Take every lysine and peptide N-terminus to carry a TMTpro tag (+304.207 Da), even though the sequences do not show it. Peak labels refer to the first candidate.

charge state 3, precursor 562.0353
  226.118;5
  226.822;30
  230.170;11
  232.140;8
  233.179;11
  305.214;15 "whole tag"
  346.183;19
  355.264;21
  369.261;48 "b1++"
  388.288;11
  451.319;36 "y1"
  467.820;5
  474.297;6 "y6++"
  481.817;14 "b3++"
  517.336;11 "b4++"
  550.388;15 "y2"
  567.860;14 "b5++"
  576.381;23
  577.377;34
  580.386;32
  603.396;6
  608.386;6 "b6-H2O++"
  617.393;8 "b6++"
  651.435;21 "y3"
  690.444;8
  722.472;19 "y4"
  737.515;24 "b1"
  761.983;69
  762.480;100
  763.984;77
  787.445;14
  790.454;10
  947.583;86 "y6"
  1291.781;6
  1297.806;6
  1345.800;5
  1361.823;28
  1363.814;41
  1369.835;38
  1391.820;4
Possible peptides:
#1 KPQATVK (prob. 0.99)
Modifications: only the fixed ones
Molecular formula: C58[13C]21H137N13[15N]6O19
Share of listed intensity explained: 34%
Bond coverage: 5 of 6
Observed mass: 1683.084 Da
Residues whose order the peaks leave open: P2-Q3

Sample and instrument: Protease for the digest: trypsin. Data acquired on Orbitrap Fusion Lumos.